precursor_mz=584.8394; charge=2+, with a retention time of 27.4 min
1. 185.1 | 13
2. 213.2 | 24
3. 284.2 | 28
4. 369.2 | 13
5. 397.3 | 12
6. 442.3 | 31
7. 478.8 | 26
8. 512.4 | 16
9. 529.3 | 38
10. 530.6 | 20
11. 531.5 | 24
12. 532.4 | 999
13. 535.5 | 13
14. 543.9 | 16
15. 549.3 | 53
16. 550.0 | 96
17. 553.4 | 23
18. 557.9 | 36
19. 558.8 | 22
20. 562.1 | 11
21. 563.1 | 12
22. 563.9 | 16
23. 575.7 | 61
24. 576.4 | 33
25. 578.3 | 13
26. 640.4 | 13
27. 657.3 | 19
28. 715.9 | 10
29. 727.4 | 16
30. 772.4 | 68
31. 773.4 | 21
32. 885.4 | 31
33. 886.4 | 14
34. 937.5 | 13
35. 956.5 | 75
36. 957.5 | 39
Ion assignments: 213.2 [b2], 284.2 [b3], 397.3 [b4], 442.3 [y4], 478.8 [y9(2+)], 529.3 [y5], 727.4 [b7], 772.4 [y7], 773.4 [y7 13C], 885.4 [y8], 886.4 [y8 13C], 937.5 [b9], 956.5 [y9], 957.5 [y9 13C]
Sequences that fit:
1) VIAIDQSPIGR (prob. 99%)
PTMs: none | Calculated monoisotopic mass: 1167.6612 Da | Matched intensity: 22% | Taxon: Eubacterium limosum | Neutral mass: 1167.664 Da

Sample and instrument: The sample comes from Eubacterium limosum. The sample: strain: ATCC 8486; genome: CP019962.1; material: cells; treatment: gamma-butyrobetaine as growth substrate; dose: 50 mM; medium: defined anaerobic low salt medium. Proteolysis was carried out with trypsin. MS used: Orbitrap Fusion. MS2 resolution: low (0.5 m/z tolerance).